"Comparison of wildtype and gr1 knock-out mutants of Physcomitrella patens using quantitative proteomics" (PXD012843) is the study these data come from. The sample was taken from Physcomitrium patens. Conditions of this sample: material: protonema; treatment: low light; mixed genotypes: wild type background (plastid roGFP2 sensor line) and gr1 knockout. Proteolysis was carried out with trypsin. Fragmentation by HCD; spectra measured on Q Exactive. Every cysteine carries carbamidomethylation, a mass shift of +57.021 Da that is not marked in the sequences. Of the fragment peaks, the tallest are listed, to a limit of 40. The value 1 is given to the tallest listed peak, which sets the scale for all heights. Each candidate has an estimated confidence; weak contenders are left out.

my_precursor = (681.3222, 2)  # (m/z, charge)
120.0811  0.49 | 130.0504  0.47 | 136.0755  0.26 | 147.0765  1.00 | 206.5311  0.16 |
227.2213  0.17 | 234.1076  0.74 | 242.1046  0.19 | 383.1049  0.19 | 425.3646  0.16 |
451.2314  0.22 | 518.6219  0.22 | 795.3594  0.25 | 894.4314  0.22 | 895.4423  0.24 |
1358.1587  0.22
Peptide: EAIHQSEVFSSQ - highly likely
PTMs: none
Formula: C58H88N16O22
Mass error: +2.9 ppm
Intensity explained: 70%
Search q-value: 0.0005
Protein: Alanine--tRNA ligase (LOC112278428, A0A2K1IB12)
Residues: 774-785
Organism: Physcomitrium patens
Neutral mass: 1360.630 Da
Residues the ladder does not order: E1-H4, Q5-E7, F9-S10
Explained peaks: [(120.0811, "immonium F"), (130.0504, "y1-NH3"), (147.0765, "y1"), (234.1076, "y2"), (451.2314, "b4"), (795.3594, "b7"), (894.4314, "b8"), (895.4423, "b8 M+1")]